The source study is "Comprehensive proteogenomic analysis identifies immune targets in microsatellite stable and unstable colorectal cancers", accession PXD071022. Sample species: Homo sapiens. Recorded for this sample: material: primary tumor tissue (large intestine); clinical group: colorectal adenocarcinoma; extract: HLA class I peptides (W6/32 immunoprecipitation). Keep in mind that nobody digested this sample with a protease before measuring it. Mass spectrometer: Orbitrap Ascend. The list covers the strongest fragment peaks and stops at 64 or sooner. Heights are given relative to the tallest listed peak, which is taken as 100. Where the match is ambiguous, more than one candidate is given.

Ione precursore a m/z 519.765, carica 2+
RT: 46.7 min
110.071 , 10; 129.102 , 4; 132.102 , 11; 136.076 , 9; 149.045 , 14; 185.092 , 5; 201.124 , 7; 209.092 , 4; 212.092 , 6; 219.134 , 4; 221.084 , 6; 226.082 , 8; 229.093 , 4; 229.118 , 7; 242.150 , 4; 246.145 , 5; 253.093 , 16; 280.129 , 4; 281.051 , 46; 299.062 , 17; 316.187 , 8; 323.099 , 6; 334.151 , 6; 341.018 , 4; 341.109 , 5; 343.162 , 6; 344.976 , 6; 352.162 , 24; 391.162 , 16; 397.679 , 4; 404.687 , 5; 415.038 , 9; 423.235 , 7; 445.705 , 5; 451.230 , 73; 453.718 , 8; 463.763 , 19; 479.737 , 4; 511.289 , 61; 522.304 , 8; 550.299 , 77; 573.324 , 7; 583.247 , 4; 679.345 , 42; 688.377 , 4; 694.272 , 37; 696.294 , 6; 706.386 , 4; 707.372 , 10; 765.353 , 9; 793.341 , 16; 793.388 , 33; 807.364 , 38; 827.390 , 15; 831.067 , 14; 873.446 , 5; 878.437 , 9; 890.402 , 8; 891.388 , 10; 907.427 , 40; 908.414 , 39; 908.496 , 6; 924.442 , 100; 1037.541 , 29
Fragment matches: 550.299 is b5, 451.230 is b4, 679.345 is b6, 907.427 is b8, 793.388 is b7, 352.162 is b3, 253.093 is b2, 132.102 is y1, 110.071 is imm H, 890.402 is b8-NH3, 522.304 is a5, 229.118 is y2-NH3, 423.235 is a4, 343.162 is y3-NH3, 334.151 is b3-H2O, 246.145 is y2, 445.705 is b8-NH3++
Top hit: HDVVVENNL [0.99]
Mods: none; Monoisotopic mass: 1037.5142 Da; Matched intensity: 36%; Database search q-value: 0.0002; Protein match: Replication factor C subunit 4 (RFC4, P35249); Protein's organism: Homo sapiens; Measured neutral mass: 1037.515 Da; Order not fixed by the main ion series: H1-D2